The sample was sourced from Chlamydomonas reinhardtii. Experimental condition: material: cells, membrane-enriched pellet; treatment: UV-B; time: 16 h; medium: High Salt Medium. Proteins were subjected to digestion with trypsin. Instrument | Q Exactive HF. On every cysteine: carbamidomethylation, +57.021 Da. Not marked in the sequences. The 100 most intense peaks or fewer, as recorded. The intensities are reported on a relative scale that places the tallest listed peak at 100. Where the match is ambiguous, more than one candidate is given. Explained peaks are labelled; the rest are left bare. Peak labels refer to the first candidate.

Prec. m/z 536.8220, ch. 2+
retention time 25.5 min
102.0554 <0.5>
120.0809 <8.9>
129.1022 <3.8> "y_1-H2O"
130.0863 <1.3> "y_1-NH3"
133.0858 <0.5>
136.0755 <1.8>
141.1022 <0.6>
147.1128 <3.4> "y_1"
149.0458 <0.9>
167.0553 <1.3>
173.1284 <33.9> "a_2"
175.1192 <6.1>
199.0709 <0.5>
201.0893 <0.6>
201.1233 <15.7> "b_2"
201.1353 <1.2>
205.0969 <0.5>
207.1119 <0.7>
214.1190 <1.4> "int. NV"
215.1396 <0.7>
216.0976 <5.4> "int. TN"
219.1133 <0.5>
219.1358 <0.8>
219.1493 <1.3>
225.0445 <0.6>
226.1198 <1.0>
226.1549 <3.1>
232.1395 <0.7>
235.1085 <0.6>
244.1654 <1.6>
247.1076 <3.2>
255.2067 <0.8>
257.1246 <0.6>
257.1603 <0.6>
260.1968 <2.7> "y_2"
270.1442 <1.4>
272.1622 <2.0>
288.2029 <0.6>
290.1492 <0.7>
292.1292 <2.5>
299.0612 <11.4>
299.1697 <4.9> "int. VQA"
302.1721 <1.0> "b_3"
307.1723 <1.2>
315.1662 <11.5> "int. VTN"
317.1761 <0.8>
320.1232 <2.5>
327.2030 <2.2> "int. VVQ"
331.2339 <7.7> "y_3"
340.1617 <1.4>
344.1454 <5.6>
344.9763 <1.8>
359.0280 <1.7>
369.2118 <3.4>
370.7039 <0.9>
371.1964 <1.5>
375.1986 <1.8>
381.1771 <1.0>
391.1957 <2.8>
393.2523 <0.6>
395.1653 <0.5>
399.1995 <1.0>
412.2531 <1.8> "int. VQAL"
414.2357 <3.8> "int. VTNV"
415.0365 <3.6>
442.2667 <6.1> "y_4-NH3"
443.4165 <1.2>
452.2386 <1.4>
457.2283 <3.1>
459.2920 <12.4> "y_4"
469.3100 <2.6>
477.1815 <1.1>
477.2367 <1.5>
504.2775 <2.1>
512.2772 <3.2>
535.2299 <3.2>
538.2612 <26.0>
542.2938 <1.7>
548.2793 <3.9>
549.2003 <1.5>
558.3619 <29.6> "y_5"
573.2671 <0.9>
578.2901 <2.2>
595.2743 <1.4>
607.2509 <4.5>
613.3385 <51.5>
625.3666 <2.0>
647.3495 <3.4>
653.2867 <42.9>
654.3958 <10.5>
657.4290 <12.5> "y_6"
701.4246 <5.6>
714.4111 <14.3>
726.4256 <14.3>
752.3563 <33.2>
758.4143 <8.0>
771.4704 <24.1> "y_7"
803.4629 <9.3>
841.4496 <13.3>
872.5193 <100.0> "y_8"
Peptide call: TVTNVVQALK
How sure: secure
PTMs: none | Backbone bonds with an ion: 8 of 9 | From protein: Uncharacterized protein (CHLRE_01g001100v5, A0A2K3E4N7) | Protein positions: 188-197 | Species: Chlamydomonas reinhardtii
Likely interfering peptide: DLDLPQNVR, charge 2, m/z 535.29; its peaks: y_1 at 175.1192, b_3 at 344.1454, b_4 at 457.2283, y_5 at 613.3385, y_6 at 726.4256, y_7 at 841.4496